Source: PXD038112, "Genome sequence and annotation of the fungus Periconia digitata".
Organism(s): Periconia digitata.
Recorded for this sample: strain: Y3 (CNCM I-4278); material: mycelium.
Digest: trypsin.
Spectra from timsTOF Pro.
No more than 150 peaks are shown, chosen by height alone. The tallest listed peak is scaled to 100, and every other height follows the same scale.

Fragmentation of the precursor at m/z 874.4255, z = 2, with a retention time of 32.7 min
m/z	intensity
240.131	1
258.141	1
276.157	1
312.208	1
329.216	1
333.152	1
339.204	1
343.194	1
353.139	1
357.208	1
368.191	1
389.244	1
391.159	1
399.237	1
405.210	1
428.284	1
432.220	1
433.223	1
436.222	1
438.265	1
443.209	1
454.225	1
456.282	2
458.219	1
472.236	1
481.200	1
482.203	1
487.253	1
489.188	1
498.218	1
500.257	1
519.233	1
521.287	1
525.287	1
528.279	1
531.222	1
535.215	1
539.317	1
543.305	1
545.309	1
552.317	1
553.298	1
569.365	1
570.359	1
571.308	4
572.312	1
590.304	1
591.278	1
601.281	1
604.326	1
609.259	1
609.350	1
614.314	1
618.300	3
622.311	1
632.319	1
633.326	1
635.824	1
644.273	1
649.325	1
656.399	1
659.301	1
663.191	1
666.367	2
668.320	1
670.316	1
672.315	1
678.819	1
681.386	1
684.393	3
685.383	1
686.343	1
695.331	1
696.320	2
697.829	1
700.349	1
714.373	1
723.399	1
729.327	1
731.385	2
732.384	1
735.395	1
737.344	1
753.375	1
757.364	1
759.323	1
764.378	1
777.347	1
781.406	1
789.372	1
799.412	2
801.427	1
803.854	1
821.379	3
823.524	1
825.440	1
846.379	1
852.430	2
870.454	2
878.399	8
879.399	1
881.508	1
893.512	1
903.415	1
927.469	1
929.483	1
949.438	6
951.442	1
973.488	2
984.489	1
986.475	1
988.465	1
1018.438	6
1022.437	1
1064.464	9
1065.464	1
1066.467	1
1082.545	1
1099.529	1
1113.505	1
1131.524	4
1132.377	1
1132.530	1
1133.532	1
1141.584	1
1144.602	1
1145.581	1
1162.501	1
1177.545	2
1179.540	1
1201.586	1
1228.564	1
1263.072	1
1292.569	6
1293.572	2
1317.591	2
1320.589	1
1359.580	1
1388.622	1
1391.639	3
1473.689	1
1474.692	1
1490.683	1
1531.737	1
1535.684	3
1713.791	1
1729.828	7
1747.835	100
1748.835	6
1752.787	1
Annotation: precursor = 1747.835 | y10 = 1064.464 | y8 = 878.399 | y12 = 1292.569 | y9 = 949.438 | precursor+i = 1748.835 | b6 = 571.308 | y13 = 1391.639 | b7 = 684.393 | y7 = 821.379 | b8 = 799.412 | y11 = 1177.545 | y12+i = 1293.572 | b9 = 870.454 | b5 = 456.282 | y13²⁺ = 696.320 | b6-H2O = 553.298 | y8+i = 879.399 | y15²⁺ = 789.372 | a7 = 656.399 | b4 = 357.208 | b13 = 1228.564 | y5 = 649.325 | b10 = 927.469 | y10+i = 1065.464 | b4-H2O = 339.204 | b8-H2O = 781.406 | b12 = 1099.529 | b6+i = 572.312 | int(GSVV) = 343.194 | a4 = 329.216 | a5 = 428.284 | b5-H2O = 438.265 | b3-H2O = 240.131 | y10+2i = 1066.467 | y14-NH3 = 1473.689 | int(VDLD) = 443.209 | y14-NH3²⁺ = 737.344 | y14-NH3+i = 1474.692 | b11 = 984.489 | b3 = 258.141 | y3 = 389.244
Possible identities: {"IGSVVDLDAGGDEMLTR": "almost certain, 99%"}
PTMs: none | Molecular formula: C72H122N20O28S | Calculated monoisotopic mass: 1746.8458 Da | Bond coverage: 13 of 16 | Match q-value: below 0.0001 | Protein's organism: Periconia digitata | Precursor neutral mass: 1746.836 Da